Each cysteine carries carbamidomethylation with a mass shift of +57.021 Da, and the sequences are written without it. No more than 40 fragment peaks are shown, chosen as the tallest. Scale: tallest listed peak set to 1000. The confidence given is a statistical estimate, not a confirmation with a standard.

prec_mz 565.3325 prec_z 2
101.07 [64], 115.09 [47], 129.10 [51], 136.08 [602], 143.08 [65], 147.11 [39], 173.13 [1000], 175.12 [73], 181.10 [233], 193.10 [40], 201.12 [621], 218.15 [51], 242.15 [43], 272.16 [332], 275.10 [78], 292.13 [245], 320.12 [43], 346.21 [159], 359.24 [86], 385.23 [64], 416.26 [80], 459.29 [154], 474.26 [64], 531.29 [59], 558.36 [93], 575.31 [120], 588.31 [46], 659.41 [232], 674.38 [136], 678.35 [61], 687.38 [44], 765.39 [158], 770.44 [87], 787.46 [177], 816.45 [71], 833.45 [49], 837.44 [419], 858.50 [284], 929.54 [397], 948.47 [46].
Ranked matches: {"SLAAQTVLGAAK": "99%"}
Mods: none | Monoisotopic mass: 1128.6503 Da | Mass error: +0.2 ppm | Explained intensity: 59% | Neutral mass: 1128.650 Da | Order not fixed by the main ion series: S1-L2, G9-A10
Peaks accounted for: 101.07 immonium Q, 115.09 int AA-CO, 129.10 y1-H2O, 143.08 int AA, 147.11 y1, 173.13 a2, 201.12 b2, 218.15 y2, 242.15 int LGA, 272.16 b3, 346.21 y4, 385.23 y8-H2O++, 459.29 y5, 558.36 y6, 659.41 y7, 770.44 y8-NH3, 787.46 y8, 858.50 y9, 929.54 y10

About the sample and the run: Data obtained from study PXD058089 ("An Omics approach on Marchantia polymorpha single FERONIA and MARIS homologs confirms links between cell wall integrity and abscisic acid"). Organism of origin: Marchantia polymorpha. Sample details: run type: fraction series; material: thallus with rhizoids; pooled conditions: Tak-1, Tak-2, Mpfer-1, Mpmri-1; extract: strong cation exchange fractionation; fraction: SCX fraction 6. The proteins were cleaved with trypsin. The instrument in this experiment was Q Exactive Plus; ions were fragmented by HCD.